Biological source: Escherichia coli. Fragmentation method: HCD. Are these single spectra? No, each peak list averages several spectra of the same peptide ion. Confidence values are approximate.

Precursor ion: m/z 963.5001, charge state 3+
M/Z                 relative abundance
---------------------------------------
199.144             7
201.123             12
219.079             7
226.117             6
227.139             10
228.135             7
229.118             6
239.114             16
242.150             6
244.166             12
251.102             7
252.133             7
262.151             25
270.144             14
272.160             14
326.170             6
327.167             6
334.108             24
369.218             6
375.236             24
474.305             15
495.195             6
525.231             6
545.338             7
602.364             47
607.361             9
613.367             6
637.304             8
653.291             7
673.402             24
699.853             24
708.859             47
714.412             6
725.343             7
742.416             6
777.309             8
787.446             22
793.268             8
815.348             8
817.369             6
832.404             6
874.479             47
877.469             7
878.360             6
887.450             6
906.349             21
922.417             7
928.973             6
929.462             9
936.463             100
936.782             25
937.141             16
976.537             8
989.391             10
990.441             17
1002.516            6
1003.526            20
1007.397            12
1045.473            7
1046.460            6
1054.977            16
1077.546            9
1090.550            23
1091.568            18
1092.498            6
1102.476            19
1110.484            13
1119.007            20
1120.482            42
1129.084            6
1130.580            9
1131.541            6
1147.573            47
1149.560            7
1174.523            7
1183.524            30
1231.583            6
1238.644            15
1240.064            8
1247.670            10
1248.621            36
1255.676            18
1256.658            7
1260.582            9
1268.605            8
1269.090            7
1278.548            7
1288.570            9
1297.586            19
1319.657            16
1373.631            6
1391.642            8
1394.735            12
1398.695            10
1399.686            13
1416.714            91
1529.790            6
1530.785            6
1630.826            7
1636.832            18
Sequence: EIKSAIPM(+15.99)GCVLTLPATGSESNAGAVISR
Chance of being right: 0.98
Protein match: NADPH-dependent aldehyde reductase YqhD (yqhD, Q46856) | Organism: Escherichia coli
Identified fragments: int(GAV) at 228.135, int(PAT-H2O) at 252.133, y(2)+ at 262.151, int(PAT) at 270.144, int(SAI) at 272.160, int(PATG) at 327.167, int(SAIP) at 369.218, y(3)+ at 375.236, y(4)+ at 474.305, y(5)+ at 545.338, y(6)+ at 602.364, y(7)+ at 673.402, y(15)-H2O++ at 699.853, y(15)++ at 708.859, y(8)+ at 787.446, y(9)+ at 874.479, y(10)+ at 1003.526, y(11)+ at 1090.550, y(11)+ M+1 at 1091.568, y(12)+ at 1147.573, y(13)-NH3+ at 1231.583, y(13)+ at 1248.621, y(14)+ at 1319.657, y(15)-H2O+ at 1398.695, y(15)-NH3+ at 1399.686, y(15)+ at 1416.714, y(16)+ at 1529.790, y(16)+ M+1 at 1530.785